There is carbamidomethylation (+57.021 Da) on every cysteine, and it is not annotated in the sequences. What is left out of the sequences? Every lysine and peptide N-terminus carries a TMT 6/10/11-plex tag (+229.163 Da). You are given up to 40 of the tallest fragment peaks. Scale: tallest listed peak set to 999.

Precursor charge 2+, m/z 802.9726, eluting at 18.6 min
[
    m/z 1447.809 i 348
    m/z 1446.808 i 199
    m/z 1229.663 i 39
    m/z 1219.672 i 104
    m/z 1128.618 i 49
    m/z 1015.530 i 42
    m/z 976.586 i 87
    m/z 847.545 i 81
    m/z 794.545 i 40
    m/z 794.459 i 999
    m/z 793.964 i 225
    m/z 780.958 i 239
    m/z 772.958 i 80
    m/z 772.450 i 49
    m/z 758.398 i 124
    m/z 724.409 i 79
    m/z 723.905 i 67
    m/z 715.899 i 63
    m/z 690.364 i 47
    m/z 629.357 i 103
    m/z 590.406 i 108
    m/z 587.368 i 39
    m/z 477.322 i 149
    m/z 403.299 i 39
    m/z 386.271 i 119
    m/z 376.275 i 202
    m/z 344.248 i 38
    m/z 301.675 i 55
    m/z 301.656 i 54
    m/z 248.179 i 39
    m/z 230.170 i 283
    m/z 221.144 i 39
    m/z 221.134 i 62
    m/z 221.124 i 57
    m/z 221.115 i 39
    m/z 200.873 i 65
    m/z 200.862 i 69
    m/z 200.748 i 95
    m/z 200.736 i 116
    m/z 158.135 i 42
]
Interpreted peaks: {"376.275": "y1", "477.322": "y2", "590.406": "y3", "847.545": "y6", "976.586": "y7", "1219.672": "y9", "386.271": "b1", "629.357": "b3", "758.398": "b4", "1015.530": "b7", "1128.618": "b8", "1229.663": "b9", "793.964": "precursor-H2O++", "794.459": "precursor-NH3++", "230.170": "tag ion"}
Leading candidate: RNEETGVLTK (prob. 99%)
PTMs: only the fixed ones | Calculated mass: 1603.9299 Da | Matched intensity: 57% | Bonds covered: 6 of 9 | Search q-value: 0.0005 | Protein's organism: Oceanidesulfovibrio marinus | Neutral mass: 1603.931 Da

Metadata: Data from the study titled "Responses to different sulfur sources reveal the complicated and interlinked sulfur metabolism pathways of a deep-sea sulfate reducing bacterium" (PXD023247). Sample origin: Oceanidesulfovibrio marinus. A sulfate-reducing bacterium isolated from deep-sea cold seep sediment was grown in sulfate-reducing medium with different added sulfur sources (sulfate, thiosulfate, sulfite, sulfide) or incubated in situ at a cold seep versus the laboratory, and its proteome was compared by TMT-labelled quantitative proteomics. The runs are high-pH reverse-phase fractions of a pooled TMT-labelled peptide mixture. Experimental condition: run type: fraction series; strain: CS1; material: cells. Proteolysis: trypsin. Fragmentation was carried out by HCD, with Q Exactive Plus as the instrument.